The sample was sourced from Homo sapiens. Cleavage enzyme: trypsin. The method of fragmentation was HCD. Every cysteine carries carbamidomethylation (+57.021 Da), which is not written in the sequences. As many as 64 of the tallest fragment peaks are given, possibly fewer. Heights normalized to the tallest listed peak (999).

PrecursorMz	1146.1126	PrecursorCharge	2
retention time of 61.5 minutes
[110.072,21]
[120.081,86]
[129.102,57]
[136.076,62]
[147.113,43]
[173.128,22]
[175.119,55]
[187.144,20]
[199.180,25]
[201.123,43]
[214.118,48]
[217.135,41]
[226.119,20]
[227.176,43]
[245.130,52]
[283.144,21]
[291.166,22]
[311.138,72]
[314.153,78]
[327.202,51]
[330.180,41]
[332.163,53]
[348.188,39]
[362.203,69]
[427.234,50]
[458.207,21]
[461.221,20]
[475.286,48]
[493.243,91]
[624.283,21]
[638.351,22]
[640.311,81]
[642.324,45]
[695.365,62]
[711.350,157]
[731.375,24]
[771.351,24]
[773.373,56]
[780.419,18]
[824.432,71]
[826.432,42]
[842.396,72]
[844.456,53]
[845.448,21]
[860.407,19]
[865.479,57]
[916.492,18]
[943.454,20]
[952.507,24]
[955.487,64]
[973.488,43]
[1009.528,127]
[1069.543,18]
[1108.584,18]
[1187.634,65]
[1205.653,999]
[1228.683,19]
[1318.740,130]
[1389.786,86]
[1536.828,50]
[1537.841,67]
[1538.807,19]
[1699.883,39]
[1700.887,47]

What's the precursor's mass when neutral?
A neutral mass of 2290.211 Da follows from (m/z − 1.00728) × 2.

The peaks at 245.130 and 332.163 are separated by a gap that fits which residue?
A residue mass of 87.032, that of serine (S), matches the observed gap of 87.033.

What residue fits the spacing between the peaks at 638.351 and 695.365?
A residue mass of 57.021, that of glycine (G), matches the observed gap of 57.014.

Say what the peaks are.
  147.113 y(1)
  291.166 y(3)
  362.203 y(4)
  475.286 y(5)
  638.351 y(6)
  695.365 y(7)
  865.479 y(9)
  952.507 y(10)
  1009.528 y(11)
  1108.584 y(12)
  1205.653 y(13)
  1318.740 y(14)
  1389.786 y(15)
  1536.828 y(16)
  1699.883 y(17)
  245.130 b(2)
  332.163 b(3)
  973.488 b(8)
  129.102 y(1)-H2O
  1187.634 y(13)-H2O
  314.153 b(3)-H2O
  427.234 b(4)-H2O
  955.487 b(8)-H2O
  217.135 a(2)
  173.128 internal LS-CO
  201.123 internal LS
  283.144 internal FY-CO
  311.138 internal FY
  330.180 internal SIF-H2O
  348.188 internal SIF
  458.207 internal FYF
  120.081 imm F
  136.076 imm Y
  1537.841 y(16) iso1
  1700.887 y(17) iso1

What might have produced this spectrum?
MLSIFYFAIPVGSGLGYIAGSK - 0.99

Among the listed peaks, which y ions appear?
y1, y3, y4, y5, y6, y7, y9, y10, y11, y12, y13, y14, y15, y16 and y17.

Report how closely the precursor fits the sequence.
Theoretical m/z 1146.1109; mass error +1.5 ppm.

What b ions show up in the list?
b2, b3 and b8.

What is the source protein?
Protein spinster homolog 1 (SPNS1, Q9H2V7), residues 187 to 208.